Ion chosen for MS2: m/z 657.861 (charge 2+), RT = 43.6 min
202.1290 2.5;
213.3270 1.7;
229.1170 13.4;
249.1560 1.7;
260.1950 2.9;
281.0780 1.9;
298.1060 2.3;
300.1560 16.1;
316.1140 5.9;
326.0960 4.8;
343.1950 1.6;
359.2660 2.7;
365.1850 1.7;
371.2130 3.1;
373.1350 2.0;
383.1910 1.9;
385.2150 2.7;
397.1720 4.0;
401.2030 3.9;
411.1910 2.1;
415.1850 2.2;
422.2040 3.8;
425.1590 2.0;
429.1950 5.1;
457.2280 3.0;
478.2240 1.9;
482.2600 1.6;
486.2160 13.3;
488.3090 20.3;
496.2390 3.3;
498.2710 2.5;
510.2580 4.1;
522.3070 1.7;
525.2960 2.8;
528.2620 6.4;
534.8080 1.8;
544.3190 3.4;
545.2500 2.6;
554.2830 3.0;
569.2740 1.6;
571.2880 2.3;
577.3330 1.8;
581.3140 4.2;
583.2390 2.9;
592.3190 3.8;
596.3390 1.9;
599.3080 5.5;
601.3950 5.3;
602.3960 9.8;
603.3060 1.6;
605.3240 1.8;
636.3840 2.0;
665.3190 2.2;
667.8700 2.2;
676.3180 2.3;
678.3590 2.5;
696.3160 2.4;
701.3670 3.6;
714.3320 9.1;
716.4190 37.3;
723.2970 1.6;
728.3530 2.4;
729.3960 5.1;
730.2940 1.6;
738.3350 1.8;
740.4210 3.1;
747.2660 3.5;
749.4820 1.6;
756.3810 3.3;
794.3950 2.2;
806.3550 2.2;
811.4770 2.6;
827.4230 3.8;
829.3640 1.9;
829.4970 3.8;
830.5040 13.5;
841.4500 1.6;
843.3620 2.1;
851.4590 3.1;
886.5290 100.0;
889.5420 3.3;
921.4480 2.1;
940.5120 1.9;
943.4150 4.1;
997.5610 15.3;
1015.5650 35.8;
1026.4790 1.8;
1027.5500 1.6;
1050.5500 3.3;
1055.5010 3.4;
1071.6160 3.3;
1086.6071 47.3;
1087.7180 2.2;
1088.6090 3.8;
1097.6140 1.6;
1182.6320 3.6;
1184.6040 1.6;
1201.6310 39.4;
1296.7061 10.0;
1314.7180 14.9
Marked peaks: y2 (260.1950), y3 (359.2660), y4 (488.3090), y5 (601.3950), y6 (716.4190), y7 (829.4970), y8 (886.5290), y9 (1015.5650), y10 (1086.6071), y11 (1201.6310), b2 (229.1170), b3 (300.1560), b4 (429.1950), b5 (486.2160), b6 (599.3080), b7 (714.3320), b8 (827.4230), y7-H2O (811.4770), y9-H2O (997.5610), y10-H2O(2+) (534.8080), y11-NH3 (1184.6040), y11-H2O(2+) (592.3190), b4-H2O (411.1910), b7-H2O (696.3160), a4 (401.2030), precursor (1314.7180), internal DAE-H2O (298.1060), internal DAE (316.1140), internal DAEG (373.1350), internal EGLD (415.1850), internal DIEV (457.2280)
Shortlist:
  IDAEGLDIEVLK (confidence 99%)
Theoretical neutral mass: 1313.7078 Da; Matched intensity: 67%; Bonds covered: 10 of 11; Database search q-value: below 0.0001; Protein's organism: Flavobacterium johnsoniae; Measured neutral mass: 1313.707 Da; Residues whose order the peaks leave open: L11-K12

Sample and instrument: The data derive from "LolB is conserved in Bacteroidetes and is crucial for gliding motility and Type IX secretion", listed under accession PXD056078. Sampled organism(s): Flavobacterium johnsoniae. Proteolysis: trypsin. Acquired on timsTOF Pro.